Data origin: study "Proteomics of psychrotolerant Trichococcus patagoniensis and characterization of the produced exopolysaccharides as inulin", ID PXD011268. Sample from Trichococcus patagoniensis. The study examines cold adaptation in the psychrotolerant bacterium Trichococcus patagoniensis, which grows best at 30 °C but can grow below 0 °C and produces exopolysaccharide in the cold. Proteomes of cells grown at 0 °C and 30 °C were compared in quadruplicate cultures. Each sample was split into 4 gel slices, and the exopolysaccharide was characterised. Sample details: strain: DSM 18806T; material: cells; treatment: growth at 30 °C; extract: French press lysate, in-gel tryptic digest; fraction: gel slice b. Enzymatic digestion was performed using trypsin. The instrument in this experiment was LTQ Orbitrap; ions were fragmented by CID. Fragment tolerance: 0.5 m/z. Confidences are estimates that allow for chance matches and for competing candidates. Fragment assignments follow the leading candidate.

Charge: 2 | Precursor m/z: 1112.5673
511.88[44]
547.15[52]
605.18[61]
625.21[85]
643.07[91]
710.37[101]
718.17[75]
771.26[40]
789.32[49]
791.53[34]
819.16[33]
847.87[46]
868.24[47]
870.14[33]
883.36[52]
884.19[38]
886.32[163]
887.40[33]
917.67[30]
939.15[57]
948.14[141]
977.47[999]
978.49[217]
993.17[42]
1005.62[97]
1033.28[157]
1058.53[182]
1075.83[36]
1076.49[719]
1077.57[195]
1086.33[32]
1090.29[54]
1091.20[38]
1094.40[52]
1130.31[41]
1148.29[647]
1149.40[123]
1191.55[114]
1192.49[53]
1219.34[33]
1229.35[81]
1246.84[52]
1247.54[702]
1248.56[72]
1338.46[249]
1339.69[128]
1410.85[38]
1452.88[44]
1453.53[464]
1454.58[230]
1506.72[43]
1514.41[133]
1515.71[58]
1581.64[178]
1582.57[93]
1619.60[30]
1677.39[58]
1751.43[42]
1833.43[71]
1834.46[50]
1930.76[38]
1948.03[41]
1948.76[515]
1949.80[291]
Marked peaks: y5 at 547.15, y6 at 710.37, y9 at 977.47, y10 at 1076.49, y11 at 1191.55, y12 at 1338.46, y13 at 1453.53, y14 at 1581.64, y14++ at 791.53, y15++ at 847.87, y16++ at 883.36, y17++ at 948.14, y18++ at 1005.62, b6 at 643.07, b7 at 771.26, b8 at 886.32, b9 at 1033.28, b10 at 1148.29, b11 at 1247.54, b14 at 1514.41, b18 at 1948.76, y10-H2O at 1058.53, b6-H2O at 625.21, b8-H2O at 868.24, b10-H2O at 1130.31, b11-H2O at 1229.35, b18-H2O at 1930.76, b8 M+1 at 887.40, y9 M+1 at 978.49, y10 M+1 at 1077.57, b10 M+1 at 1149.40, y11 M+1 at 1192.49, b11 M+1 at 1248.56, y13 M+1 at 1454.58, y14 M+1 at 1582.57, b18 M+1 at 1949.80
Hits:
- TLDEALKDFDVPGIYGVDTR (prob. 99%)
Mods: none
Calculated monoisotopic mass: 2223.1059 Da
Precursor mass error: +6.3 ppm
Matched intensity: 85%
Bonds covered: 13 of 19
Protein's organism: Trichococcus patagoniensis
Measured neutral mass: 2223.120 Da
Order taken from the database: T1-L2, P12-I14, G16-D18, T19-R20